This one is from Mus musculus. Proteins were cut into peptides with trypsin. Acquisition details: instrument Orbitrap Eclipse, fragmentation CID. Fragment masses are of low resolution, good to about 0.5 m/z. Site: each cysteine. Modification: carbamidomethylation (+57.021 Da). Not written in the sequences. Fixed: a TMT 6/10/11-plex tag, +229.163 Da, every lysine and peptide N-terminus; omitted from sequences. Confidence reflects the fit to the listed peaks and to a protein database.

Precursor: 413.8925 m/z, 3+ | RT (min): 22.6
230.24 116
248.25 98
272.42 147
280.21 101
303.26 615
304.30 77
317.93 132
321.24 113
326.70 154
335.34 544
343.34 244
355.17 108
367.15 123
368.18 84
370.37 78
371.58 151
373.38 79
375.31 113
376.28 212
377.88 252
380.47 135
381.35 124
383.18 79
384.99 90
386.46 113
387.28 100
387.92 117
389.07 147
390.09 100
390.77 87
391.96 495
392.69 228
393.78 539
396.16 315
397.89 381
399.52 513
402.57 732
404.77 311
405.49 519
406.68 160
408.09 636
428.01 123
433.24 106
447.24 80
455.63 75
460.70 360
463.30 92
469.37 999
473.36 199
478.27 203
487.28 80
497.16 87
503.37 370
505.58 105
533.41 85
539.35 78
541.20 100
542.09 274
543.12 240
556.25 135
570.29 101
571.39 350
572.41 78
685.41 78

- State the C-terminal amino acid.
  R, that is, arginine.

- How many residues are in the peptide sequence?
  The peptide is 8 residues long.

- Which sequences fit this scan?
  LLDNHDQR
Confidence in the match: 90%

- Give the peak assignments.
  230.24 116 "unknown"
248.25 98 "unknown"
272.42 147 "unknown"
280.21 101 "unknown"
303.26 615 "y2"
304.30 77 "unknown"
317.93 132 "unknown"
321.24 113 "unknown"
326.70 154 "unknown"
335.34 544 "y5(2+)"
343.34 244 "b1 or b4(2+)"
355.17 108 "unknown"
367.15 123 "unknown"
368.18 84 "unknown"
370.37 78 "unknown"
371.58 151 "unknown"
373.38 79 "unknown"
375.31 113 "unknown"
376.28 212 "unknown"
377.88 252 "unknown"
380.47 135 "unknown"
381.35 124 "unknown"
383.18 79 "unknown"
384.99 90 "unknown"
386.46 113 "unknown"
387.28 100 "unknown"
387.92 117 "unknown"
389.07 147 "unknown"
390.09 100 "unknown"
390.77 87 "unknown"
391.96 495 "unknown"
392.69 228 "y6(2+)"
393.78 539 "unknown"
396.16 315 "unknown"
397.89 381 "unknown"
399.52 513 "unknown"
402.57 732 "unknown"
404.77 311 "unknown"
405.49 519 "unknown"
406.68 160 "unknown"
408.09 636 "precursor-18(3+)"
428.01 123 "unknown"
433.24 106 "unknown"
447.24 80 "unknown"
455.63 75 "unknown"
460.70 360 "unknown"
463.30 92 "unknown"
469.37 999 "b6(2+)"
473.36 199 "unknown"
478.27 203 "unknown"
487.28 80 "unknown"
497.16 87 "unknown"
503.37 370 "unknown"
505.58 105 "unknown"
533.41 85 "b7(2+)"
539.35 78 "unknown"
541.20 100 "unknown"
542.09 274 "unknown"
543.12 240 "unknown"
556.25 135 "unknown"
570.29 101 "unknown"
571.39 350 "b3"
572.41 78 "b3 13C"
685.41 78 "b4"

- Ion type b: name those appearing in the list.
  b3, b4, b6 and b7.

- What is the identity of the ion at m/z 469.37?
  m/z: 469.37 | Ion: b6(2+) | Description: the first 6 residues (LLDNHD), charge 2+

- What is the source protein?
  General transcription factor IIE subunit 2 (Gtf2e2, Q9D902), residues 155 to 162.

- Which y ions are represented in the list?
  y2, y5 and y6.